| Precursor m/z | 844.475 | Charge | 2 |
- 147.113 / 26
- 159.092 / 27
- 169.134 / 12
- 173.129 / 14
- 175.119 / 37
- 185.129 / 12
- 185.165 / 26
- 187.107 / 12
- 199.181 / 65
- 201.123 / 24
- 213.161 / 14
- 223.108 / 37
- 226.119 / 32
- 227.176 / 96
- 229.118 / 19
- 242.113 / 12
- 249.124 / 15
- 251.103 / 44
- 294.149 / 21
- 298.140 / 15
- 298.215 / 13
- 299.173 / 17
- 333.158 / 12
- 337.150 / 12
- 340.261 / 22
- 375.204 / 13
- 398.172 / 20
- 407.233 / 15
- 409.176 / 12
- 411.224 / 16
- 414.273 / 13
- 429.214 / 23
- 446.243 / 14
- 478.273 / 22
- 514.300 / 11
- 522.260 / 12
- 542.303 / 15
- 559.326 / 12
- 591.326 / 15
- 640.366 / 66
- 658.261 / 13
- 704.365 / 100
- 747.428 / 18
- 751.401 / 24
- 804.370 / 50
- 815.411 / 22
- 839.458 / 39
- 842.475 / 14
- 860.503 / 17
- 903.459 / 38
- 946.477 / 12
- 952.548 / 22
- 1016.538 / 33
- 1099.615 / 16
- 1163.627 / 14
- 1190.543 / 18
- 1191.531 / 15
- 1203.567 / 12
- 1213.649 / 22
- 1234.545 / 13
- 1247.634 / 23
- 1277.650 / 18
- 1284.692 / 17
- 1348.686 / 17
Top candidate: ILLANFLAQPEALM(+15.99)K (near certain, 99%)
Theoretical neutral mass: 1686.9379 Da; Bonds covered: 11 of 14; Precursor neutral mass: 1686.935 Da; Order not shown by the fragments: A8-Q9, P10-E11
What each peak is:
704.365 y6
227.176 b2
640.366 y6-CH4SO
199.181 a2
839.458 y8-CH4SO
903.459 y8
1016.538 y9
147.113 y1
815.411 y7-NH3
952.548 y9-CH4SO
478.273 y4
340.261 b3
294.149 y2
1277.650 y11
299.173 LAN internal
1284.692 y12-CH4SO
1348.686 y12
1099.615 y10-CH4SO
411.224 PEAL internal
298.140 PEA internal
407.233 y3
1163.627 y10
446.243 LANF internal
298.215 LLA internal
375.204 NFL internal
414.273 y4-CH4SO
333.158 ANF internal

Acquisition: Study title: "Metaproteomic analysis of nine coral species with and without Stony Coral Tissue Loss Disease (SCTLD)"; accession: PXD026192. Experimental condition: organism: Pseudodiploria clivosa; material: coral nubbin (tissue with skeleton). Digest: trypsin. The instrument in this experiment was Orbitrap Fusion Lumos.